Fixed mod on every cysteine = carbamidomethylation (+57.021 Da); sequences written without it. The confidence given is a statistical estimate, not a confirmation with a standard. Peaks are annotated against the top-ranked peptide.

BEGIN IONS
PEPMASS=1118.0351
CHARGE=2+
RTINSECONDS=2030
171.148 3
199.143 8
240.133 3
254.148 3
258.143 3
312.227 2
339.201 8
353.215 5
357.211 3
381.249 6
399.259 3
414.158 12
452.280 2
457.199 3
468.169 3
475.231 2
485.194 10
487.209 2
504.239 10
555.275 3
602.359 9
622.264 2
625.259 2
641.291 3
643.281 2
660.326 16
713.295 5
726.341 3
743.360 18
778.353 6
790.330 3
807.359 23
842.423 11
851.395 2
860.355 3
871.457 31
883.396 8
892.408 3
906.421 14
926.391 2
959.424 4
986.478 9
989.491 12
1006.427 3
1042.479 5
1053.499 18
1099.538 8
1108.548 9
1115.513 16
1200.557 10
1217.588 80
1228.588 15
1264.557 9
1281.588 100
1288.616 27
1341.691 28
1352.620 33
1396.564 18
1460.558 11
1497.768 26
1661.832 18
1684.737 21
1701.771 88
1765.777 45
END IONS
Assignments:
mz,ion
1281.588,y11
1701.771,y16-CH4SO
1217.588,y11-CH4SO
1765.777,y16
1352.620,y12
807.359,y7
743.360,y7-CH4SO
1053.499,y9
660.326,y6
906.421,y8
414.158,PSND internal
485.194,PSNDA internal
504.239,y4
1264.557,y11-NH3
883.396,y16 2+
199.143,b2
381.249,b4-H2O
171.148,a2
641.291,y11 2+
790.330,y7-NH3
457.199,VNNE internal
399.259,b4
258.143,y2-H2O
622.264,PMFVM[+15.9949] internal
851.395,y16-CH4SO 2+
452.280,b5-H2O
487.209,y4-NH3
475.231,PMFV internal
312.227,b3
Candidate peptides:
  VVISAPSNDAPMFVM[+15.9949]GVNNEK: 99%
Calculated monoisotopic mass: 2234.0711 Da; Precursor error: -6.9 ppm; Intensity explained: 61%; Observed mass: 2234.056 Da

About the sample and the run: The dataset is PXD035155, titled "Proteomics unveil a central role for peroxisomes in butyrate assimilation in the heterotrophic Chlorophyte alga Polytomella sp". The biological source of the sample is Polytomella sp. SAG 198.80. Conditions of this sample: strain: SAG 198.80; material: cells; medium: HAP medium with acetate (1 gC/L); time: exponential growth phase. Proteolysis: trypsin. Measurements were performed with Q Exactive HF as the instrument.